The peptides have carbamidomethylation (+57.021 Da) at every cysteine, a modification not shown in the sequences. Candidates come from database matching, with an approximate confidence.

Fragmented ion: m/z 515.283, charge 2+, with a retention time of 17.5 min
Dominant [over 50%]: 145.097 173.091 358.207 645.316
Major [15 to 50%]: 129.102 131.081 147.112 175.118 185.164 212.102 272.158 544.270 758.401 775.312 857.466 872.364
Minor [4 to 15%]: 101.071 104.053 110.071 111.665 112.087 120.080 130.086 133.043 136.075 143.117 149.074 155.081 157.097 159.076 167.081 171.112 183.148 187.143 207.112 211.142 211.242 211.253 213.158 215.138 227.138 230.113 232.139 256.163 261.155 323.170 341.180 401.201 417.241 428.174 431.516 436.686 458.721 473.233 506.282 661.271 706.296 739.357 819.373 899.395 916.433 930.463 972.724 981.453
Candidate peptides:
1. TAVITADPNK (0.99)
Elemental formula: C44H76N12O16
Monoisotopic mass: 1028.5502 Da
Protein: Uncharacterized protein LOC116303960 (LOC116303960, A0A6P8IT64)
Protein positions: 261-270
Precursor neutral mass: 1028.551 Da
Peptide ends: one end was not made by the enzyme
Order taken from the database: T1-A2
Identified fragments: 129.102: y1-H2O; 130.086: y1-NH3; 143.117: int(AV-CO); 145.097: a2; 147.112: y1; 155.081: b2-H2O; 171.112: int(AV); 173.091: b2; 185.164: int(VI-CO); 187.143: int(IT-CO); 212.102: int(PN); 213.158: int(VI); 215.138: int(IT); 261.155: y2; 272.158: b3; 341.180: y3-NH3; 358.207: y3; 401.201: int(ITAD); 473.233: y4; 544.270: y5; 645.316: y6; 758.401: y7; 857.466: y8

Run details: Sampled organism(s): Actinia fragacea. Conditions of this sample: extract: SDT buffer protein extract, trypsin digest. Digestion of the proteins employed trypsin. The spectra were recorded on Q Exactive HF.